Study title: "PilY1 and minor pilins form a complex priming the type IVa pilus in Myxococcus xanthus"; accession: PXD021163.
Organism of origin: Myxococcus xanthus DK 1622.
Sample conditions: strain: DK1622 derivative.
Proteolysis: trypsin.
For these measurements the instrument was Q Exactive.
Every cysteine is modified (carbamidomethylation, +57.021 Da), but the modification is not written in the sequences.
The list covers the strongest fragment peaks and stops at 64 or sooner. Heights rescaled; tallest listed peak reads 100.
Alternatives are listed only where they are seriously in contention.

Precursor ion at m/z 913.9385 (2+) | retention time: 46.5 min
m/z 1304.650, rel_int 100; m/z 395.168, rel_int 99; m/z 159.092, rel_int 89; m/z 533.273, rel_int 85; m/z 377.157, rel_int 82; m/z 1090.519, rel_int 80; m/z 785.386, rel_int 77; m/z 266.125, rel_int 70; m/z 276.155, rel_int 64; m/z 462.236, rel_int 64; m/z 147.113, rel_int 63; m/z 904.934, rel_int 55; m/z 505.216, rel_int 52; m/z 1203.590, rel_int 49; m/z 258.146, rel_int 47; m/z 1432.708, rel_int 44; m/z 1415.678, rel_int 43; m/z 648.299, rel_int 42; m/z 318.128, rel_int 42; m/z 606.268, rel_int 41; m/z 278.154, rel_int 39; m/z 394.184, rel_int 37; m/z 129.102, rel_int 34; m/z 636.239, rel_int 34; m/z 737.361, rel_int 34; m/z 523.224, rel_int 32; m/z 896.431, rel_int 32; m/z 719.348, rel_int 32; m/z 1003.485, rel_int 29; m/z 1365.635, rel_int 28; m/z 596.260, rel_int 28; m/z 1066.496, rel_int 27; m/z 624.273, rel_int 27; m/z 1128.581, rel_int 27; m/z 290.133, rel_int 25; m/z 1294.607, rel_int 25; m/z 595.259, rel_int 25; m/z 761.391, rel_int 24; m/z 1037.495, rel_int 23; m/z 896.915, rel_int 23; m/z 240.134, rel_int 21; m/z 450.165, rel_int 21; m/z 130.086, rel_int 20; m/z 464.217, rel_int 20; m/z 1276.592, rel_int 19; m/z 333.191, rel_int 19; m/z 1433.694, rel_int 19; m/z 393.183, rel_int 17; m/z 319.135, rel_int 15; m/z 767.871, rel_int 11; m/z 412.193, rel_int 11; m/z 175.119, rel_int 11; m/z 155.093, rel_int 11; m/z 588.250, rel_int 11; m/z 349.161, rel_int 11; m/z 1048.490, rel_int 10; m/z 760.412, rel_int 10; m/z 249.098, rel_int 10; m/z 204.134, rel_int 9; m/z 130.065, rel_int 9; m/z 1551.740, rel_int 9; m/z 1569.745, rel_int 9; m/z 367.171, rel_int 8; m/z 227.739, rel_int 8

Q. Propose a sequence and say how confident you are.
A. EQHQTLSNQLDAWEK 99%

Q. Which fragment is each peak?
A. 129.10: y1-H2O, 130.09: y1-NH3, 147.11: y1, 159.09: immonium W, 258.15: y2-H2O, 266.13: internal-QH, 276.16: y2, 367.17: a3, 377.16: b3-H2O, 394.18: internal-QHQ, 395.17: b3, 462.24: y3, 505.22: b4-H2O, 523.22: b4, 533.27: y4, 606.27: b5-H2O, 624.27: b5, 648.30: y5, 719.35: b6-H2O, 737.36: b6, 761.39: y6, 785.39: y13²⁺, 904.93: precursor-H2O²⁺, 1003.49: y8, 1048.49: b9-H2O, 1066.50: b9, 1090.52: y9, 1203.59: y10, 1276.59: b11-H2O, 1294.61: b11, 1304.65: y11, 1365.64: b12, 1415.68: y12-NH3, 1432.71: y12

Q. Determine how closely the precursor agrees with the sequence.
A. Taking 913.9370 as the calculated m/z, the error equals +1.6 ppm.

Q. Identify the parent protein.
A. Peptidase M1 membrane alanine aminopeptidase domain-containing protein (MXAN_3159, Q1D7L1), residues 905 to 919.